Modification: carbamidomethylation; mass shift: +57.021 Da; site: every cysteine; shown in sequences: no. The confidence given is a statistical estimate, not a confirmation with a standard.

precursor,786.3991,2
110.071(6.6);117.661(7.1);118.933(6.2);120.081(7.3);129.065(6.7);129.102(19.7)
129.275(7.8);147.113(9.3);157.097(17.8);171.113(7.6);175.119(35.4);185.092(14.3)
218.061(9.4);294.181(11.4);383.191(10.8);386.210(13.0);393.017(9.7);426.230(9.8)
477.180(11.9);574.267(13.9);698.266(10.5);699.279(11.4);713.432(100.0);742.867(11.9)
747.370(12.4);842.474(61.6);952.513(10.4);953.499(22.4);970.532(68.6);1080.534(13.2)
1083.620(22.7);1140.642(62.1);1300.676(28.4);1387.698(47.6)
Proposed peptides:
#1 SPSCGLQEPLSLQR (secure)
Modifications: only the fixed ones
Calculated mass: 1570.7773 Da
Error: +4.0 ppm
Matched intensity: 71%
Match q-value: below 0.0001
Measured neutral mass: 1570.784 Da
Assigned peaks:
157.097 a2
171.113 GL internal
175.119 y1
185.092 b2
218.061 CG internal
713.432 y6
842.474 y7
952.513 y8-H2O
953.499 y8-NH3
970.532 y8
1083.620 y9
1140.642 y10
1300.676 y11
1387.698 y12

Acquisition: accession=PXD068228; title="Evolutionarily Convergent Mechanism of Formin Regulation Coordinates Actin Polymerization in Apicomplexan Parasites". Sample species: Toxoplasma gondii ME49. Experimental condition: strain: ME49; extract: in-gel tryptic digest. Protein cleavage by trypsin. Source instrument: Orbitrap Eclipse.